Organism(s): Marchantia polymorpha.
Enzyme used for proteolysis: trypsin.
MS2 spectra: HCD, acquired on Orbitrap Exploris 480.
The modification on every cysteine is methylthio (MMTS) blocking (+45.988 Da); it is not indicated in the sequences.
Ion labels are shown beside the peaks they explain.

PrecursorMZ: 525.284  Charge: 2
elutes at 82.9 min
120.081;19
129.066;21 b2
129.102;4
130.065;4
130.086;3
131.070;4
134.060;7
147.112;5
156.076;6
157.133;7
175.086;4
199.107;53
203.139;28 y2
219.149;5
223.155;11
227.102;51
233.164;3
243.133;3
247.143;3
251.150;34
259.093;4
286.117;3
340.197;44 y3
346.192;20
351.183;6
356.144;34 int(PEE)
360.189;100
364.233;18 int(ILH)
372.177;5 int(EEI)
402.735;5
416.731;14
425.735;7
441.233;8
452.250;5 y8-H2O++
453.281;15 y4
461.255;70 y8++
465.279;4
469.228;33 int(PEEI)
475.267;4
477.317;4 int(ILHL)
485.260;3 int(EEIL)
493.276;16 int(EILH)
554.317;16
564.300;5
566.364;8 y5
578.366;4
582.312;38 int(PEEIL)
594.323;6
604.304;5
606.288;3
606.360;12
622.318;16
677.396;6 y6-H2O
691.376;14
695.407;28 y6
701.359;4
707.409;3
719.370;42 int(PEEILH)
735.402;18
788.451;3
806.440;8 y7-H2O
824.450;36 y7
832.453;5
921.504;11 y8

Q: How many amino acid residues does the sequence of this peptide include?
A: Length: 10 residues.

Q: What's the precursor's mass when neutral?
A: Neutral mass: 1048.553 Da; formula: (m/z − 1.00728) × 2.

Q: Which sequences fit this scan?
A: GAPEEILHLA
Estimated confidence: almost certain

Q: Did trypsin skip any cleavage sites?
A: Zero.

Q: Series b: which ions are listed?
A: b2.

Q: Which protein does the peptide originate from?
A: Plasma membrane ATPase (Mp_3g12400, A0AAF6B025), residues 453 to 462 (not unique: other genes encoding it, 7).